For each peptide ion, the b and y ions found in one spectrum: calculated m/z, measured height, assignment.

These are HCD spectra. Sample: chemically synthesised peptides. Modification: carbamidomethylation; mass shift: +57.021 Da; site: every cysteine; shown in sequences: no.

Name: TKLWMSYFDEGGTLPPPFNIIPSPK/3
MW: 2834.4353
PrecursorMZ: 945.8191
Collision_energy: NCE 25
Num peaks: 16
244.166 2 y2
428.250 5 y4
506.795 3 y9++
529.313 2 b4
555.321 10 y10++
603.848 100 y11++
660.390 7 y12++
708.319 2 b12++
758.842 5 b13++
815.385 3 b14++
910.449 2 b7
1012.583 3 y9
1109.635 14 y10
1206.688 61 y11
1516.678 5 b13
1629.762 13 b14

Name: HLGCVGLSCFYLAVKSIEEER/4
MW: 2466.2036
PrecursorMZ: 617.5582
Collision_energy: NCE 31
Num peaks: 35
175.119 17 y1
251.150 14 b2
284.139 15 b5++
304.162 14 y2
312.650 26 b6++
369.192 6 b7++
412.708 14 b8++
433.204 6 y3
445.733 9 y7++
446.242 6 y11+++
468.202 31 b4
495.265 13 y12+++
495.267 13 y8++
530.785 20 y9++
548.608 7 y13+++
567.271 15 b5
587.327 39 y10++
615.313 5 y15+++
624.292 100 b6
634.321 8 y16+++
668.859 48 y11++
675.331 7 y5
737.376 34 b7
742.393 63 y12++
762.363 34 y6
822.409 40 y13++
824.408 11 b8
865.925 76 y14++
890.458 28 y7
922.467 7 y15++
950.977 9 y16++
953.489 14 b17++
989.526 18 y8
1060.563 15 y9
1173.647 6 y10

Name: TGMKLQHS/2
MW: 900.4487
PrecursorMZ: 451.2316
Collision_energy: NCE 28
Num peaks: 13
159.076 47 b2
243.109 100 y2
306.677 26 y5++
371.167 35 y3
372.197 28 y6++
398.710 47 b7++
400.708 64 y7++
418.212 11 b4
484.251 56 y4
531.296 32 b5
612.346 90 y5
659.354 58 b6
800.408 26 y7

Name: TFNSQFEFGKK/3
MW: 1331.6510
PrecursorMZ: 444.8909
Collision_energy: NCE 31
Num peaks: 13
147.113 100 y1
249.123 42 b2
275.208 23 y2
332.229 34 y3
363.166 14 b3
479.298 66 y4
485.753 35 y8++
542.775 56 y9++
608.340 64 y5
616.309 33 y10++
755.409 84 y6
883.467 17 y7
970.499 21 y8

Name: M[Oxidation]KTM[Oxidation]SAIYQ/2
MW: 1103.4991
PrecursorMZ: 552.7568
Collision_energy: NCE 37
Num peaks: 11
147.076 100 y1
276.138 8 b2
306.130 1 b5++
310.140 47 y2
341.649 3 b6++
377.185 3 b3
524.221 1 b4
611.253 3 b5
682.290 17 b6
795.374 11 b7
957.471 2 y8

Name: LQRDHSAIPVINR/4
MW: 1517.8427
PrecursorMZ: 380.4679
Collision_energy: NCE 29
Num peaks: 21
175.119 15 y1
201.627 3 y3++
242.150 1 b2
289.162 33 y2
299.687 4 y5++
325.672 5 b5++
340.186 1 b9+++
369.188 20 b6++
398.251 1 b3
402.246 97 y3
404.707 100 b7++
461.249 93 b8++
501.314 11 y4
509.775 7 b9++
513.278 1 b4
559.309 2 b10++
598.367 3 y5
650.337 1 b5
737.369 1 b6
808.406 8 b7
921.490 5 b8

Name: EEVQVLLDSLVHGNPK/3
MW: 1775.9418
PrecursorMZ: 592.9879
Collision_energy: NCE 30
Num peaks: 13
244.166 27 y2
259.092 46 b2
415.230 44 y4
426.240 26 y8++
483.754 43 y9++
540.296 82 y10++
552.289 58 y5
596.838 100 y11++
646.372 45 y12++
651.357 46 y6
851.473 27 y8
966.500 77 y9
1079.584 48 y10

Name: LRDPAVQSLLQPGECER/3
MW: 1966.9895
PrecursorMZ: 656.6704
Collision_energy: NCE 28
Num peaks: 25
175.119 3 y1
326.692 1 b6++
374.158 28 y6++
385.219 3 b3
390.722 6 b7++
434.238 13 b8++
464.192 4 y3
482.272 7 b4
490.780 6 b9++
547.322 7 b10++
553.309 10 b5
593.235 1 y4
611.351 2 b11++
650.256 8 y5
652.378 12 b6
747.309 100 y6
780.436 8 b7
867.468 15 b8
875.368 25 y7
980.552 23 b9
988.452 18 y8
1093.636 13 b10
1101.536 1 y9
1188.568 4 y10
1221.695 10 b11

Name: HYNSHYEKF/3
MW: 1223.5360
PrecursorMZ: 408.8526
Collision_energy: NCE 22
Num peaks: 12
166.086 100 y1
294.181 17 y2
301.130 15 b2
320.135 40 b5++
423.224 15 y3
466.188 42 b7++
502.204 26 b4
530.236 51 b8++
544.246 40 y8++
586.287 60 y4
639.263 19 b5
931.369 12 b7

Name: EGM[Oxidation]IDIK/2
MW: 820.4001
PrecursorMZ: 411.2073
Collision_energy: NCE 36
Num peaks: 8
147.113 98 y1
187.071 3 b2
260.197 100 y2
334.107 4 b3
375.224 31 y3
488.308 15 y4
635.343 1 y5
692.365 1 y6